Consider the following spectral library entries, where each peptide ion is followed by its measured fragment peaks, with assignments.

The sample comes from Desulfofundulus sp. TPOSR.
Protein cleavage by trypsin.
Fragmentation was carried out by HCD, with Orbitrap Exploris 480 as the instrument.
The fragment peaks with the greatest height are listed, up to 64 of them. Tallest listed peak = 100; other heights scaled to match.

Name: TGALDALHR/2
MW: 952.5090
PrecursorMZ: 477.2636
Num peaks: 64
102.056 6
104.053 9
110.072 13 imm(H)
120.081 23
129.103 32
130.087 9
131.082 11 a2
147.114 10
157.134 10 internal AL-CO
159.077 58 b2
159.093 12
169.134 8
170.061 8
175.120 30 y1
183.151 6
185.093 8
185.129 6 internal AL
211.146 6
212.105 5 b3-H2O
230.115 49 b3
300.156 5 internal ALD
306.167 4 y5++
312.179 14 y2
362.241 5
362.710 15 y6++
384.709 5
385.258 8
389.238 6
398.228 9 y7++
401.219 5
425.264 15 y3
426.739 19 y8++
458.304 4
466.316 6
468.255 7 parent-H2O++
471.920 13
487.736 5
495.755 6
496.302 46 y4
514.247 5
537.255 7
559.800 21
570.794 16
579.795 8
584.794 5
593.794 6
599.382 18
611.329 100 y5
614.332 5
616.341 11
620.328 19
629.332 6
649.811 4
651.861 6
671.354 7
677.864 8
678.368 13
680.408 8
724.414 52 y6
727.397 5
727.899 9
768.407 16
795.449 26 y7
852.477 17 y8
Chance of being right: 0.99